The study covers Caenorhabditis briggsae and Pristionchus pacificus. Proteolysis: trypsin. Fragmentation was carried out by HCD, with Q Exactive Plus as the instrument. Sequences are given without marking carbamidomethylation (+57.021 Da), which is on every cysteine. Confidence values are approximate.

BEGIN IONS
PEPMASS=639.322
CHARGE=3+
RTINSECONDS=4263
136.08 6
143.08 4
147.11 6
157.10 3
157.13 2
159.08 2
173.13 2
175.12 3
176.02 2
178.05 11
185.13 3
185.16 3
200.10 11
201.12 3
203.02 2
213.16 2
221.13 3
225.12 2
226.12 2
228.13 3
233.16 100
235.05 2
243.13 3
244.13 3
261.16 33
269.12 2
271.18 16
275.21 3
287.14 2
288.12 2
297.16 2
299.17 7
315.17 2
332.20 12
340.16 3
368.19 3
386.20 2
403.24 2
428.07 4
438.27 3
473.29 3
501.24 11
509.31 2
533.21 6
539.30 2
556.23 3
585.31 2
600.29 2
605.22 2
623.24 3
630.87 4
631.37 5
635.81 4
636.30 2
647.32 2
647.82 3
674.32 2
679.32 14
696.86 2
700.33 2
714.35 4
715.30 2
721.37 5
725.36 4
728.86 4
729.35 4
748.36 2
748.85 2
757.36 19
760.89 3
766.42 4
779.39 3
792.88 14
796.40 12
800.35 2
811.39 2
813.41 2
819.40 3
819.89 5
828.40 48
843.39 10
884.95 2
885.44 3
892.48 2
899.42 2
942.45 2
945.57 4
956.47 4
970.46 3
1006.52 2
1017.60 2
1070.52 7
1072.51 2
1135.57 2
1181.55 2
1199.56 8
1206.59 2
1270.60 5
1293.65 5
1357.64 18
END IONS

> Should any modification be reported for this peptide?
Yes. To report: oxidation on M14.

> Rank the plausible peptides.
1) FIAAGVSAENIEEM(ox)YKK (secure, 99%)

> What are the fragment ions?
ion	m/z
Imm-Y	136.08
AA internal	143.08
y1	147.11
GV internal	157.10
IA-CO internal	157.13
SA internal	159.08
IA internal	185.13
AAG internal	200.10
IE-H2O internal	225.12
GVS-H2O internal	226.12
NI internal	228.13
a2	233.16
IE internal	243.13
GVS internal	244.13
b2	261.16
y2	275.21
SAE internal	288.12
AAGV internal	299.17
AGVS internal	315.17
b3	332.20
b4	403.24
y3	438.27
y4	585.31
y9²⁺	600.29
y10²⁺	635.81
y11-CH4SO²⁺	647.32
y11²⁺	679.32
y12-CH4SO²⁺	696.86
y5	714.35
y13-CH4SO²⁺	725.36
y12²⁺	728.86
y13-H2O²⁺	748.36
y13-NH3²⁺	748.85
y13²⁺	757.36
y14-CH4SO²⁺	760.89
y6-CH4SO	779.39
y14²⁺	792.88
y15-CH4SO²⁺	796.40
y15-H2O²⁺	819.40
y15-NH3²⁺	819.89
y15²⁺	828.40
y6	843.39
y16²⁺	884.95
y7-CH4SO	892.48
y7	956.47
y8-CH4SO	1006.52
y8	1070.52
y9-H2O	1181.55
y9	1199.56
y10	1270.60
y11	1357.64

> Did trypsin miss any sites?
Number missed: 1, directly after K16.

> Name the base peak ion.
At m/z 233.16 the ion is a2, which denotes the first 2 residues (FI), charge 1+, minus CO.